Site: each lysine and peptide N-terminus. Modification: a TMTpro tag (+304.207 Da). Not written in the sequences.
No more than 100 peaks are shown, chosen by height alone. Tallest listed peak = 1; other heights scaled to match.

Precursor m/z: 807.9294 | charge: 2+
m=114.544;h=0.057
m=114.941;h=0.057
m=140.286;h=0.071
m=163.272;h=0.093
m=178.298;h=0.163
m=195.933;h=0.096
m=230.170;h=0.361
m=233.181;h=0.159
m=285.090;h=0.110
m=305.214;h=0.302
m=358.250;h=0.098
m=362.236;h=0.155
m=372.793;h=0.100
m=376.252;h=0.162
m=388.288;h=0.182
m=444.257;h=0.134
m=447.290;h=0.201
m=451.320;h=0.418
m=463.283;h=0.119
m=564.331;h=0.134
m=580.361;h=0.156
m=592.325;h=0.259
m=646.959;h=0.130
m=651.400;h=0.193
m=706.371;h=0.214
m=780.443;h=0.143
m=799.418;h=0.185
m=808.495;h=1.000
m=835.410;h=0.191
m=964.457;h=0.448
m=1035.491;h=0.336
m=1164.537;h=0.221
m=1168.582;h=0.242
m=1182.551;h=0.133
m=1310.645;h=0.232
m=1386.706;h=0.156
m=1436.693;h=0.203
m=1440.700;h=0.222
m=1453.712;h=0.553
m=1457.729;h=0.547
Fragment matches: 305.21 cleaved tag | 362.24 b1 | 451.32 y1 | 463.28 b2 | 564.33 a3 | 580.36 y2 | 592.33 b3 | 651.40 y3 | 706.37 b4 | 780.44 y4 | 799.42 p-NH3 2+ | 835.41 b5 | 964.46 b6 | 1035.49 b7 | 1164.54 b8
Proposed peptides:
  GTENEEAEK, high, 99%
Molecular formula: C55[13C]14H113N13[15N]4O26; Calculated monoisotopic mass: 1613.8394 Da; Mass error: +3.0 ppm; Backbone bonds with an ion: 8 of 8; From protein: Cytosolic phospholipase A2 (Pla2g4a, P47713); Organism: Mus musculus; Precursor neutral mass: 1613.844 Da; Residues the ladder does not order: none

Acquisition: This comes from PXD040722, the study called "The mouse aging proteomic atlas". Material from Mus musculus was analysed. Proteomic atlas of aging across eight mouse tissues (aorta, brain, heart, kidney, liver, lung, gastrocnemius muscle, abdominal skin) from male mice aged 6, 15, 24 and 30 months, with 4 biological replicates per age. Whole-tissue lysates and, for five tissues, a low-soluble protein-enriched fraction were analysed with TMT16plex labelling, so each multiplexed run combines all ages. The sample: strain: C57BL/6J; genotype: wild type; mixed in run: ages 6, 15, 24 and 30 months. The sample was digested using trypsin. Tandem mass spectra were obtained on Orbitrap Fusion Lumos.